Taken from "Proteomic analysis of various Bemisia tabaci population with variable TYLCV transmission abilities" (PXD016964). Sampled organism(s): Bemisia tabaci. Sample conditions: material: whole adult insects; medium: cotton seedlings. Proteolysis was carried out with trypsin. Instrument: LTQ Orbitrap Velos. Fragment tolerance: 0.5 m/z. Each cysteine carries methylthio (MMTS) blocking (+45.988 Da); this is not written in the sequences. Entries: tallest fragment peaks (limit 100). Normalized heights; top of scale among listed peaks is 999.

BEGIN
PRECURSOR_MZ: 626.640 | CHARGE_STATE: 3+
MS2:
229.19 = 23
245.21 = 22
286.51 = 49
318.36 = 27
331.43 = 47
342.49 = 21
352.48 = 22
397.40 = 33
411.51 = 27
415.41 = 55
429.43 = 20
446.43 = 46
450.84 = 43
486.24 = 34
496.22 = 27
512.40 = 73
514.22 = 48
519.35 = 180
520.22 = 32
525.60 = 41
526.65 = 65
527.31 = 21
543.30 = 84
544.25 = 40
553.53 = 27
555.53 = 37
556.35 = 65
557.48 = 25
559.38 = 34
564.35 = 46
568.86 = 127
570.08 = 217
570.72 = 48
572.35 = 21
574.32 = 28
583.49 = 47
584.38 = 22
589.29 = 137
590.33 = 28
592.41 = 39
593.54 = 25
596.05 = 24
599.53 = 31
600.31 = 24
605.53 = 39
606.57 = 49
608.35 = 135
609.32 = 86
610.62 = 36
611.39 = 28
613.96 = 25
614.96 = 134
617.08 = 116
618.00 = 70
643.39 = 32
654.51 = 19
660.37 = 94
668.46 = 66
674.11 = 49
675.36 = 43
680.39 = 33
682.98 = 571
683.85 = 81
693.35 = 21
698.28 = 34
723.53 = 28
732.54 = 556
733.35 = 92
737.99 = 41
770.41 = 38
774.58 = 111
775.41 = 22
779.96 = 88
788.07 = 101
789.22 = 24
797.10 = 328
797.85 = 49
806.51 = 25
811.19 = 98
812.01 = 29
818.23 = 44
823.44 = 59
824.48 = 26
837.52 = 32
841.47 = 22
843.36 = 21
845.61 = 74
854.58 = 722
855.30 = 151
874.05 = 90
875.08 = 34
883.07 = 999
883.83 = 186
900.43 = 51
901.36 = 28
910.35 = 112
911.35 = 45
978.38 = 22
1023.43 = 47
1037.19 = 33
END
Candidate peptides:
1) LGDEVDIVHGYHPDSPK (confidence 99%)
Modified residues: none; Formula: C83H124N22O28; Theoretical neutral mass: 1876.8955 Da; Cleavages seen: 12 of 16; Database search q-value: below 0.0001; Taxon: Bemisia tabaci; Order not fixed by the main ion series: D6-I7, P13-D14, S15-K17
Peak annotations: 514.22 -> b5; 519.35 -> y9(2+); 543.30 -> y5; 544.25 -> y5 M+1; 568.86 -> y10(2+); 570.08 -> y15(3+); 589.29 -> y16(3+); 680.39 -> y6; 682.98 -> y12(2+); 732.54 -> y13(2+); 774.58 -> b14(2+); 788.07 -> y14-H2O(2+); 797.10 -> y14(2+); 841.47 -> b8; 843.36 -> y7; 854.58 -> y15(2+); 874.05 -> y16-H2O(2+); 883.07 -> y16(2+); 900.43 -> y8; 901.36 -> y8 M+1